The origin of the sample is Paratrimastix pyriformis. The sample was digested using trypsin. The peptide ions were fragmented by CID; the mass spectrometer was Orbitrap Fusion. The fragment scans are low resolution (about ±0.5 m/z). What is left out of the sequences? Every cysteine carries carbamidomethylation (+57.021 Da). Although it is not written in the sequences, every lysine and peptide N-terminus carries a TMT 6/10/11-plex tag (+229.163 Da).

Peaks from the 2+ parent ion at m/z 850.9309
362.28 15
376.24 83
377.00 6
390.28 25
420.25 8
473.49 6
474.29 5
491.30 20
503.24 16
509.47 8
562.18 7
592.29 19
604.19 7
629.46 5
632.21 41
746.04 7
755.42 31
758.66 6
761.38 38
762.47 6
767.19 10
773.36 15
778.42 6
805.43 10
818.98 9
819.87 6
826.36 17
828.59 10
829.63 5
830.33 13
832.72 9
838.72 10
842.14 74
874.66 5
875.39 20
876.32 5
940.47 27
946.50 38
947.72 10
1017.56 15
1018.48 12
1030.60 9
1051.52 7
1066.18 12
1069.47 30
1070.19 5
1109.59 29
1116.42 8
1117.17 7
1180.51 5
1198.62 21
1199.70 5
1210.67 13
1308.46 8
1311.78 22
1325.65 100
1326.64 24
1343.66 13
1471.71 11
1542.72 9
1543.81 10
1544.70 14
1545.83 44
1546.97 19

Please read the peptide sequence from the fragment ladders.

The precursor, m/z 850.9309 with charge state 2+, has neutral mass 1699.847 Da.

Reading the y ions from the C-terminus, with water plus a proton (19.018) as the start:
y1 376.24: +357.22 = K(+229.16)
y2 491.30: +115.06 = D
y3 592.29: +100.99 = T
y4 755.42: +163.13 = Y
y5 826.36: +70.94 = A
y6 940.47: +114.11 = N
y7 1069.47: +129.00 = E
y8 1198.62: +129.15 = E
y9 1311.78: +113.16 = L/I
Beyond the last y ion, up to the whole peptide (MH+): 389.07 = C(+57.02) with the terminal +229.16

The b ladder begins at 1.007 (a proton) and is read from the N-terminus:
b1 390.28: +389.27 = C(+57.02) with the terminal +229.16
b2 503.24: +112.96 = L/I
b3 632.21: +128.97 = E
b4 761.38: +129.17 = E
b5 875.39: +114.01 = N
b6 946.50: +71.11 = A
b7 1109.59: +163.09 = Y
b8 1210.67: +101.08 = T
b9 1325.65: +114.98 = D
Last b ion to whole peptide (MH+, less water): 357.19 = K(+229.16)

Answer: the peptide is CLEENAYTDK, with calculated mass 1699.849 Da. The mass differences alone cannot distinguish L from I.

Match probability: 99%
Annotated peaks:
* 376.24 = y(1)
* 491.30 = y(2)
* 592.29 = y(3)
* 755.42 = y(4)
* 826.36 = y(5)
* 940.47 = y(6)
* 1069.47 = y(7)
* 1198.62 = y(8)
* 1311.78 = y(9)
* 390.28 = b(1)
* 503.24 = b(2)
* 632.21 = b(3)
* 761.38 = b(4)
* 875.39 = b(5)
* 946.50 = b(6)
* 1109.59 = b(7)
* 1210.67 = b(8)
* 1325.65 = b(9)
* 1051.52 = y(7)-H2O
* 1180.51 = y(8)-H2O
* 1308.46 = b(9)-NH3
* 362.28 = a(1)
* 604.19 = a(3)
* 842.14 = parent-H2O++
* 762.47 = b(4) 13C
* 876.32 = b(5) 13C
* 1199.70 = y(8) 13C
* 1326.64 = b(9) 13C